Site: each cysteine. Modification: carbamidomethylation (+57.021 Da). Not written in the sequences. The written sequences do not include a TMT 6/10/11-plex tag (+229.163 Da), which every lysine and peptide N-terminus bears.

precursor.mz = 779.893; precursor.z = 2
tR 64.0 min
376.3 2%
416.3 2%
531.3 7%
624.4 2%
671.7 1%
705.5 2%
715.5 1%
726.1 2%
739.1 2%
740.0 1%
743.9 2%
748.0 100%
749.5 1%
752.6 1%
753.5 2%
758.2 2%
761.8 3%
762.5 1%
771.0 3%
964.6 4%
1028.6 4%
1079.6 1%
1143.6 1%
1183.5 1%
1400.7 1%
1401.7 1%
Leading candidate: ADDM[Oxidation]QEFTK (medium)
Peak labels: 376.3 y1 | 416.3 b2 | 531.3 b3 | 624.4 y3 | 771.0 precursor-H2O^2+ | 1028.6 y6 | 1183.5 b8

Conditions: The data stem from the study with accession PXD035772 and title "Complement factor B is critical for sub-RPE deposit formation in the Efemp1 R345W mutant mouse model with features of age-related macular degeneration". The origin of the sample is Mus musculus. enzyme=trypsin. Instrument: Orbitrap Fusion Lumos; fragmentation: CID. MS2 resolution: low (0.5 m/z tolerance).